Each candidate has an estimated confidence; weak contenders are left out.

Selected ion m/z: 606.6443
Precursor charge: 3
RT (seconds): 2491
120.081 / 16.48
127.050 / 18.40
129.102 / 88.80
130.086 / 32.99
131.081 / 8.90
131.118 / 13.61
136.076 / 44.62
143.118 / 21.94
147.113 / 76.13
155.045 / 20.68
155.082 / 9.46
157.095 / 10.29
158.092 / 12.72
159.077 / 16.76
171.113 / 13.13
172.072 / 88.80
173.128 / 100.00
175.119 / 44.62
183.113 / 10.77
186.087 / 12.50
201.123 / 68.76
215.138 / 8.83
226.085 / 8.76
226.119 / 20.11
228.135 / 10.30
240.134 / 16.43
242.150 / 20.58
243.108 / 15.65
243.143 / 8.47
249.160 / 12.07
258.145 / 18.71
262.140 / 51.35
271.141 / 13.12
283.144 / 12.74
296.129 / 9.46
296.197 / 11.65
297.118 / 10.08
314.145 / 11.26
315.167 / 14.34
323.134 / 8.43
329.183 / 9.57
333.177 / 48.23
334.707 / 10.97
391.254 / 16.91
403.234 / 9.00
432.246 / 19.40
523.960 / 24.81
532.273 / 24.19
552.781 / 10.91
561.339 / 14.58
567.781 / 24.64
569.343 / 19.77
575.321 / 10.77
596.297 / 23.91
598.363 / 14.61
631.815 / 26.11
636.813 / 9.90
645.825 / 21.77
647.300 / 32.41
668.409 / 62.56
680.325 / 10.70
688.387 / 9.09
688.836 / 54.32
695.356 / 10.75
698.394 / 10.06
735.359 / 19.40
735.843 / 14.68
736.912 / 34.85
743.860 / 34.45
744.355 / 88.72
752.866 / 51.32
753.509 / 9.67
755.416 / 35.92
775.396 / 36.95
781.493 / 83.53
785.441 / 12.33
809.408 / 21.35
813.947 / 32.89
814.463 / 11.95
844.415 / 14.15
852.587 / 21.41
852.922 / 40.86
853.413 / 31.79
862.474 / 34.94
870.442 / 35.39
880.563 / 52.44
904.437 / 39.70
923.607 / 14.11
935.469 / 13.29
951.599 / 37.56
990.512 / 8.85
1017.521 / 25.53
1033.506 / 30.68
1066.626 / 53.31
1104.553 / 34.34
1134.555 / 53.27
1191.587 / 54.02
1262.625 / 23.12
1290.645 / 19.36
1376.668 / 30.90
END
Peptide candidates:
1) ISIQNASSLEKDEVER (very strong)
PTMs: none
Elemental formula: C75H128N22O30
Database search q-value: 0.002
Protein: Chaperone protein DnaK (dnaK, A0A6B7IIT1)
Position in protein: 498-513
Neutral mass: 1816.911 Da
Residues whose order the peaks leave open: V14-E15
Fragment ions:
* 175.119 = y1
* 403.234 = y3
* 532.273 = y4
* 647.300 = y5
* 775.396 = y6
* 904.437 = y7
* 1017.521 = y8
* 1104.553 = y9
* 552.781 = y9^2
* 1191.587 = y10
* 596.297 = y10^2
* 1262.625 = y11
* 631.815 = y11^2
* 1376.668 = y12
* 688.836 = y12^2
* 752.866 = y13^2
* 809.408 = y14^2
* 852.922 = y15^2
* 201.123 = b2
* 158.092 = y1-NH3
* 680.325 = y12-NH3^2
* 743.860 = y13-H2O^2
* 744.355 = y13-NH3^2
* 844.415 = y15-NH3^2
* 183.113 = b2-H2O
* 296.197 = b3-H2O
* 173.128 = a2
* 314.145 = internal QNA
* 329.183 = internal SIQ

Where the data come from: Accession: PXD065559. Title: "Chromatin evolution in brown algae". Conditions of this sample: organism: Undaria pinnatifida; medium: Provasoli enriched seawater; extract: acid-extracted histones, in-gel trypsin digest; method: Orbitrap Astral, data-dependent acquisition. Proteins were proteolysed with trypsin. Peptide fragmentation: HCD.